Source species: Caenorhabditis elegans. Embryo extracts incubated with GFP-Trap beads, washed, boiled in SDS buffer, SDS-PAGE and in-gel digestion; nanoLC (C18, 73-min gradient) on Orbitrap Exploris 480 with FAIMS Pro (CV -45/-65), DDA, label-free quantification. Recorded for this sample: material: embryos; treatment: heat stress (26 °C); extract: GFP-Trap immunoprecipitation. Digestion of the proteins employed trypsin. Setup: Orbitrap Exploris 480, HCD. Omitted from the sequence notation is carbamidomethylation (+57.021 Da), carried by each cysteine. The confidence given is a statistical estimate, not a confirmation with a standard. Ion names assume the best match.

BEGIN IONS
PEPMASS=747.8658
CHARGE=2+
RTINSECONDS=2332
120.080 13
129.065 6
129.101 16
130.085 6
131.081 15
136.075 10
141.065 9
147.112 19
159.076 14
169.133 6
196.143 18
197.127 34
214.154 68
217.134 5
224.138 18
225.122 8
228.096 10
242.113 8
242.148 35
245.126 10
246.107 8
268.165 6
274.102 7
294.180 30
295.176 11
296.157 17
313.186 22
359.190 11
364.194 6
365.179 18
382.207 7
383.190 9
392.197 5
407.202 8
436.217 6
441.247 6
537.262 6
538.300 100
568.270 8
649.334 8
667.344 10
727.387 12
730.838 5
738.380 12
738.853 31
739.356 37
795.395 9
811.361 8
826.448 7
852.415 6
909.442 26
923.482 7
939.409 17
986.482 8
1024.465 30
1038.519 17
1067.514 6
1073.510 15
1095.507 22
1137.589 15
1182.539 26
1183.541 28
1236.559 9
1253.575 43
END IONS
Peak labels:
147.11 → y1
294.18 → y2
441.25 → y3
538.30 → y4
667.34 → y5
738.38 → y6
852.42 → y7
909.44 → y8
1024.47 → y9
1095.51 → y10
1182.54 → y11
1253.58 → y12
242.15 → b2
313.19 → b3
129.10 → y1-H2O
130.09 → y1-NH3
649.33 → y5-H2O
1236.56 → y12-NH3
224.14 → b2-H2O
225.12 → b2-NH3
295.18 → b3-H2O
296.16 → b3-NH3
382.21 → b4-H2O
383.19 → b4-NH3
568.27 → b6-H2O
811.36 → b9-NH3
939.41 → b10-H2O
1183.54 → b12-H2O
214.15 → a2
738.85 → parent-H2O(2+)
131.08 → int AS-CO
141.07 → int AS-H2O
159.08 → int AS
217.13 → int PF-CO
245.13 → int PF
274.10 → int SAD
392.20 → int PFF
120.08 → Imm-F
739.36 → parent-H2O(2+)+i
ID: QLASADGNAEPFFK, 99%
Molecular formula: C67H99N17O22
Cleavages seen: 12 of 13
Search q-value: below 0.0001
Source protein: RNA-directed RNA polymerase (rrf-1, G5ECM1)
Protein's organism: Caenorhabditis elegans
Neutral mass: 1493.717 Da